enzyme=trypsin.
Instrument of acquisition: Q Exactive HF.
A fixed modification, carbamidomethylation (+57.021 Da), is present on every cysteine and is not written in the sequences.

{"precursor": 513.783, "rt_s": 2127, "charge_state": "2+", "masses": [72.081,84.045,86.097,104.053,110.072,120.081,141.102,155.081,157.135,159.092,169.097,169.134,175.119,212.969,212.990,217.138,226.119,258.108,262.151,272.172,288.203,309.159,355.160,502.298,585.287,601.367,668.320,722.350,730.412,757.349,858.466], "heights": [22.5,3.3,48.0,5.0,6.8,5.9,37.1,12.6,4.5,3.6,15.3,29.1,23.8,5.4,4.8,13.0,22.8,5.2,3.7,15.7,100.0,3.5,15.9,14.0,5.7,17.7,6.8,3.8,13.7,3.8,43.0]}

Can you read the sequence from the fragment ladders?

The precursor m/z of 513.783 at charge 2+ translates to a neutral mass of 1025.551 Da.

From a start of water plus a proton (19.018), the y ions read from the C-terminal end:
y1 175.119: +156.101 = R
y2 288.203: +113.084 = L/I
y4 502.298: +214.095 = a gap (could be D + V, in either order)
y5 601.367: +99.069 = V
y6 730.412: +129.045 = E
y ion 858.466: +128.054 = a gap (could be Q, or A + G, in either order)
From the end of the y ladder to the whole peptide (MH+): 168.09 = a gap (could be A + P, in either order)

The b series is read from the N-terminus and starts from a proton (1.007):
b2 169.097: +168.090 = a gap (could be A + P, in either order)
b3 226.119: +57.022 = G

Between the cleavages of b 226.119 and y 730.412, by the precursor mass: 71.03 = A

These singly charged ions give only part of the sequence: {168.090}GAEV{214.095}LR. I and L are not distinguished.

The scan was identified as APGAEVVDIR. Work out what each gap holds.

The gap of 168.090 is AP, calculated 168.090.
The gap of 214.095 is VD, calculated 214.095.
The whole peptide comes to 1025.551 Da, against 1025.551 measured.

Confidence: confident, 99%
Explained peaks: 72.08 = Imm-V | 84.05 = Imm-E-H2O | 86.10 = Imm-L/I | 141.10 = a2 | 155.08 = internal PG | 169.10 = b2 | 175.12 = y1 | 226.12 = b3 | 258.11 = internal GAE | 288.20 = y2 | 355.16 = internal PGAE | 502.30 = y4 | 601.37 = y5 | 730.41 = y6 | 858.47 = y8